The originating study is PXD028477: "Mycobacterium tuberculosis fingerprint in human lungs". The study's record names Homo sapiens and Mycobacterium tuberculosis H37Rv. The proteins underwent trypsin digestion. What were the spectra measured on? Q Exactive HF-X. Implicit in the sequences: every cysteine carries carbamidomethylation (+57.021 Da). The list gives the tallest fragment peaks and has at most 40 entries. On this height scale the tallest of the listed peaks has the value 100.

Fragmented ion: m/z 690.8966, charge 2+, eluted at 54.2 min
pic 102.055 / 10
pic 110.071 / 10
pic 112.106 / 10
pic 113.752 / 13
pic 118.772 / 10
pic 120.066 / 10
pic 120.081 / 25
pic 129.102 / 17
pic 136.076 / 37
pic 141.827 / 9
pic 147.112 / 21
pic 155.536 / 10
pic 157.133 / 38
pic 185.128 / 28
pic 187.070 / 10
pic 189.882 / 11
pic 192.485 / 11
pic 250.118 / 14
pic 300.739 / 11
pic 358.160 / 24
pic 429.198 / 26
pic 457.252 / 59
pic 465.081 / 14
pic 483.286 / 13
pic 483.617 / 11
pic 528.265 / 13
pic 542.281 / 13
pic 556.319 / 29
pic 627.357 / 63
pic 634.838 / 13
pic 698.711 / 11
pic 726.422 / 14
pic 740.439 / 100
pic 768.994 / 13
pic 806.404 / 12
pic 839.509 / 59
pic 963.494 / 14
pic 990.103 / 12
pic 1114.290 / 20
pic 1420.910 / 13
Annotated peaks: y4 (457.252); y5 +V (556.319); y6 +A (627.357); y7 +I (740.439); y8 +V (839.509); b2 +AI (185.128); b4 +ED (429.198); b5 +L (542.281); a2 (157.133); internal IED (358.160); immonium E (102.055)
Matches:
1) AIEDLVIAVPQGR - confident, 99%
Chemical formula: C61H105N17O19; Precursor mass error: +1.0 ppm; Matched intensity: 53%; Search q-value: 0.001; Neutral mass: 1379.779 Da; Specificity: one end was not made by the enzyme